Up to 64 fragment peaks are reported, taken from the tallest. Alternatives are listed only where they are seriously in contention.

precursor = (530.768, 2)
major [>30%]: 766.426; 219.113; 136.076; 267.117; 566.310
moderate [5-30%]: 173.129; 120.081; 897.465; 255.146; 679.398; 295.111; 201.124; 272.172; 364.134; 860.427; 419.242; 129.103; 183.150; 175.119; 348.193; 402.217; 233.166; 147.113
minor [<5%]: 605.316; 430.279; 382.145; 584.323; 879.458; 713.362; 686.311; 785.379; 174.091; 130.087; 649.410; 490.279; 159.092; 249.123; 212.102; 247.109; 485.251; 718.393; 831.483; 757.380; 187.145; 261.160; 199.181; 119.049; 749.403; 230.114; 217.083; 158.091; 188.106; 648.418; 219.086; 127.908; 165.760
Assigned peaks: y1 +R 175.119, y2 +P 272.172, y3 +F 419.242, y4 +F 566.310, y5 +I 679.398, y6 +S 766.426, y7 +M 897.465, b2 +YM 295.111, b3 +S 382.145, y1-17 158.091, y2-17 255.146, y3-17 402.217, y6-17 749.403, y7-18 879.458, b3-18 364.134, a2 267.117, int. IF-28 233.166, int. IF 261.160, imm. F 120.081, imm. Y 136.076
Best candidate: YMSIFFPR, probability 0.99
Modified residues: none
Formula: C52H73N11O11S
Monoisotopic mass: 1059.5212 Da
Explained intensity: 63%
Cleavages seen: 7 of 7
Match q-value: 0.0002
Measured neutral mass: 1059.521 Da
Order taken from the database: none
Looks chimeric with: SIFEVYFR (2+), giving b2 201.124, b3 348.193, y3 485.251, y4 584.323, y5 713.362, y6 860.427

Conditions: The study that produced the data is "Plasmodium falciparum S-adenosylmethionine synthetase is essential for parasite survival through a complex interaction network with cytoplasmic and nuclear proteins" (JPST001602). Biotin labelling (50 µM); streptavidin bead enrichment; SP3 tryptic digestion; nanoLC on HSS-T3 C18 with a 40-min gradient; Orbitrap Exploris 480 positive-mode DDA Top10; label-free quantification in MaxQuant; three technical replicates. Sample conditions: organism: Plasmodium falciparum; strain: NF54; extract: streptavidin pull-down of biotinylated proteins; method: nanoLC-MS/MS Orbitrap Exploris 480 DDA positive mode. Digestion was done with trypsin. Acquired with HCD fragmentation.